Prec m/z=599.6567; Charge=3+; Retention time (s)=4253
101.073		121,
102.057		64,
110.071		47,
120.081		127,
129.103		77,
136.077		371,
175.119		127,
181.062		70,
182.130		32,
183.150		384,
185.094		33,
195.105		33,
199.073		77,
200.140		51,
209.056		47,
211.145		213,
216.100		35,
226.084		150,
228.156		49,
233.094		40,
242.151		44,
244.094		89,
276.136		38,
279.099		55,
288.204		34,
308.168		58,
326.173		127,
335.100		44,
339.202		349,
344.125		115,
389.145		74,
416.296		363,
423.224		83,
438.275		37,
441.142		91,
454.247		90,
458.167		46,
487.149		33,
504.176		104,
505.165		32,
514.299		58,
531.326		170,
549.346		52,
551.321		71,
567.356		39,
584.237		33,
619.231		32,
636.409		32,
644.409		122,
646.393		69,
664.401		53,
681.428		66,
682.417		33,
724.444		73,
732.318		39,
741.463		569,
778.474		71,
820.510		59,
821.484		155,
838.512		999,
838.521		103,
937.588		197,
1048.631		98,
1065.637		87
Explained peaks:
175.119 → y1
288.204 → y2
416.296 → y3
531.326 → y4
644.409 → y5
741.463 → y6
838.512 → y7
937.588 → y8
1065.637 → y9
244.094 → b2
619.231 → b5
732.318 → b6
200.140 → y3-NH3 2+
514.299 → y4-NH3
724.444 → y6-NH3
820.510 → y7-H2O
821.484 → y7-NH3
1048.631 → y9-NH3
226.084 → b2-H2O
389.145 → b3-H2O
504.176 → b4-H2O
505.165 → b4-NH3
102.057 → a1
216.100 → a2
183.150 → PI-CO internal
211.145 → PI internal
242.151 → IQ internal
279.099 → YD internal
326.173 → DPI internal
339.202 → PIQ internal
423.224 → PPLD internal
551.321 → PPLDK internal
664.401 → PPLDKL internal
136.077 → Imm-Y
Matches: {"ENYDPIQVPPLDKLR": "high"}
Monoisotopic mass: 1795.9468 Da
Mass error: +0.8 ppm
Explained intensity: 75%
Protein's organism: Corynebacterium glutamicum
Neutral mass: 1795.948 Da

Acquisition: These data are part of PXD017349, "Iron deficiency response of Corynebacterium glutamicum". The sample was prepared from Corynebacterium glutamicum ATCC 13032. Sample conditions: strain: ATCC 13032; genotype: wild type; material: cells; medium: glucose minimal medium; time: late exponential phase; treatment: regular iron; dose: 36 µM iron. Digestion of the proteins employed trypsin. The measurements were made on TripleTOF 6600.